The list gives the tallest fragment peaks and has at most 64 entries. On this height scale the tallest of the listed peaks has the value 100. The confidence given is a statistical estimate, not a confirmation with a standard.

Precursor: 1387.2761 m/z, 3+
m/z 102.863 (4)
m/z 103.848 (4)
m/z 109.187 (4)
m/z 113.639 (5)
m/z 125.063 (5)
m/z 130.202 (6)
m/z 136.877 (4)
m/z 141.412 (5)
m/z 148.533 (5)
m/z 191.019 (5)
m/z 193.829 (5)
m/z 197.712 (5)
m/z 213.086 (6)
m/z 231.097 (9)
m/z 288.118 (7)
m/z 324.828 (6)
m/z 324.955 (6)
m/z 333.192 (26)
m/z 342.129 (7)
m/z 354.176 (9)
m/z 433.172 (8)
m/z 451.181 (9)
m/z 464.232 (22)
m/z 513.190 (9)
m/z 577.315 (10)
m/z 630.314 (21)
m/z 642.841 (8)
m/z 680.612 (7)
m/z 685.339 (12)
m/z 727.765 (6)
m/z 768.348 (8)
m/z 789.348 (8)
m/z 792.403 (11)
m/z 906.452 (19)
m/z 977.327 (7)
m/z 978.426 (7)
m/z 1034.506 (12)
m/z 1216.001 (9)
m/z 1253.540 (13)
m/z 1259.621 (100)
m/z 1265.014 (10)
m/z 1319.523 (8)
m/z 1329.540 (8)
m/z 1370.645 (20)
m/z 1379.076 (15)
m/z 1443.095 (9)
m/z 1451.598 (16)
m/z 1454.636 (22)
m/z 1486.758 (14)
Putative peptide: YGTELNQGDM[+15.9949]KPPSYDSDEGNETEVQPQQNSQLMWK
Assignment confidence: 0.90
PTMs: oxidation on M10; Formula: C175H263N47O67S2; Calculated mass: 4158.8059 Da; Matched intensity: 61%; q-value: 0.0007; Protein match: Striatin (STRN, O43815); Organism: Homo sapiens; Measured neutral mass: 4158.806 Da; Order taken from the database: Y1-E4, L5-D9, M10-K11, P12-E24, V25-Q26, P27-Q28, S31-Q32, W35-K36
Identified fragments:
213.09 → int TE-H2O
231.10 → int TE
288.12 → int GTE
333.19 → y2
354.18 → int QPQ
433.17 → b4-H2O
451.18 → b4
464.23 → y3
577.32 → y4
630.31 → y10(2+)
685.34 → y11-H2O(2+)
789.35 → b7-NH3
792.40 → y6
906.45 → y7
978.43 → b9
1034.51 → y8
1253.54 → b11
1259.62 → y10
1370.65 → y11-NH3
1486.76 → y12

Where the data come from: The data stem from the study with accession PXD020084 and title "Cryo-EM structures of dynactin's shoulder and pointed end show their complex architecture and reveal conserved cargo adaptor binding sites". Material from Homo sapiens was analysed. The enzyme used for digestion was trypsin. Mass spectrometer used: Orbitrap Fusion Lumos.